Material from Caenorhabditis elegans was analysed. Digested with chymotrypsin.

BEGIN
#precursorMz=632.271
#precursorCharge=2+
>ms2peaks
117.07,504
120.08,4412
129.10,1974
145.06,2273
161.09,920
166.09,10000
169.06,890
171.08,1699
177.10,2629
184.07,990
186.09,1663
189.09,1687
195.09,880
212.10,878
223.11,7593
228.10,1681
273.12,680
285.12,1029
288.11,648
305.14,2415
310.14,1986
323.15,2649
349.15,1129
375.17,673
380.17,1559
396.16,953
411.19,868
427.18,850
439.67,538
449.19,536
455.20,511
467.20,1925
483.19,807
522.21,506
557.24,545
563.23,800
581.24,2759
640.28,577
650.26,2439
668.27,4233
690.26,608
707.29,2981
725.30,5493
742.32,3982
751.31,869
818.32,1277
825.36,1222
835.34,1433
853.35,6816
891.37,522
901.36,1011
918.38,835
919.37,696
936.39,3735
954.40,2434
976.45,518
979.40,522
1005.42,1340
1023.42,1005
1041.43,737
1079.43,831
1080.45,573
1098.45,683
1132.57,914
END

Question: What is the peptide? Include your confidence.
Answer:
* GQHGSNSGQTSGF (confidence 99%)

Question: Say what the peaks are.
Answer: [(117.07, "internal GS-CO"), (120.08, "F immonium"), (145.06, "internal GS"), (161.09, "internal TS-CO"), (166.09, "y1"), (169.06, "b2-NH3"), (171.08, "internal TS-H2O"), (186.09, "b2"), (189.09, "internal TS"), (195.09, "internal HG"), (223.11, "y2"), (273.12, "internal SGQ"), (305.14, "b3-H2O"), (310.14, "y3"), (323.15, "b3"), (380.17, "b4"), (396.16, "internal HGSN"), (411.19, "y4"), (427.18, "b9²⁺"), (449.19, "b5-H2O"), (467.20, "b5"), (563.23, "b6-H2O"), (581.24, "b6"), (640.28, "a7"), (650.26, "b7-H2O"), (668.27, "b7"), (707.29, "b8-H2O"), (725.30, "b8"), (825.36, "a9"), (835.34, "b9-H2O"), (853.35, "b9"), (936.39, "b10-H2O"), (954.40, "b10"), (1023.42, "b11-H2O"), (1041.43, "b11"), (1080.45, "b12-H2O"), (1098.45, "b12")]